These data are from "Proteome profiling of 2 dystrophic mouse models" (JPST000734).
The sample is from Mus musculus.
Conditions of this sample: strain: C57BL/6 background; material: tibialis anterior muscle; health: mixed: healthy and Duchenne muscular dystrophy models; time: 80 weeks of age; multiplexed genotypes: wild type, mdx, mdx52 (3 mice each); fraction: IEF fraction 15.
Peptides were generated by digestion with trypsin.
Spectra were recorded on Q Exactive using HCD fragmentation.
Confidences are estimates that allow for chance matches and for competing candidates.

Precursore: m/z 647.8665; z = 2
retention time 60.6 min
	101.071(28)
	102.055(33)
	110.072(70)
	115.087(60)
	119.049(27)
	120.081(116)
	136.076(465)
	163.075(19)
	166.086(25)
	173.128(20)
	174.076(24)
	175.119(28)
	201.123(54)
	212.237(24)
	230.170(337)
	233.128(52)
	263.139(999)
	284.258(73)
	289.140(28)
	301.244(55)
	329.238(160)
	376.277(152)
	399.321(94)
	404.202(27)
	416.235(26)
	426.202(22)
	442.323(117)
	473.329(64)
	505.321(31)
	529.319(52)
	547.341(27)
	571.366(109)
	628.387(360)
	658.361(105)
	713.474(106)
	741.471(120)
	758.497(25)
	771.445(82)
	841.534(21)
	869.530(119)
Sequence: (tmt)-VLEGLQYPF
ID confidence: 99%
Competing matches: -
Modified residues: a TMT 6/10/11-plex tag on the N-terminus
Calculated mass: 1293.7172 Da
Precursor error: +1.0 ppm
Matched intensity: 73%
Protein: Nidogen-1 (Nid1, P10493)
Observed mass: 1293.718 Da
Interpreted peaks: 101.07 [Q immonium], 102.06 [E immonium], 120.08 [F immonium], 136.08 [Y immonium], 166.09 [y1], 230.17 [intact tag], 263.14 [y2], 301.24 [a1], 329.24 [b1], 426.20 [y3], 442.32 [b2], 571.37 [b3], 628.39 [b4], 713.47 [a5], 741.47 [b5], 841.53 [a6], 869.53 [b6]